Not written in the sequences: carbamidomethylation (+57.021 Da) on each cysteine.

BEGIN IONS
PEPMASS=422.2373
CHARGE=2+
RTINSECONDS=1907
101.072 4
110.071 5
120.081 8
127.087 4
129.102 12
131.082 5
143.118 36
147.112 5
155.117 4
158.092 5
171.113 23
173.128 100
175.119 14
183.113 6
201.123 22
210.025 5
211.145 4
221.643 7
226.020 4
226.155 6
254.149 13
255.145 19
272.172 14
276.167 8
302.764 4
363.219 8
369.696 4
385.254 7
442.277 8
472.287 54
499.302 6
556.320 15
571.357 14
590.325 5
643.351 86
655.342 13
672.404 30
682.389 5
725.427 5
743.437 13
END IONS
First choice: SLSGGPLGR
Confidence in the match: secure, 99%
Modifications: none; Formula: C35H62N12O12; Theoretical neutral mass: 842.4610 Da; Cleavages seen: 5 of 8; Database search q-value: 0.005; Neutral mass: 842.460 Da
Labelled peaks: [(175.119, "y1"), (442.277, "y4"), (221.643, "y4(2+)"), (499.302, "y5"), (556.320, "y6"), (643.351, "y7"), (201.123, "b2"), (158.092, "y1-17"), (183.113, "b2-18"), (173.128, "a2"), (211.145, "internal PL")]
Looks chimeric with: VATVSLPR [z=2] - b2 171.113, y2 272.172, y3 385.254, y4 472.287, y5 571.357, y6 672.404, y7 743.437

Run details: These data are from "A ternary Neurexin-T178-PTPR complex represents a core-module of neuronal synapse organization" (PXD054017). The study's record names Mus musculus and Rattus norvegicus. The digestion used trypsin.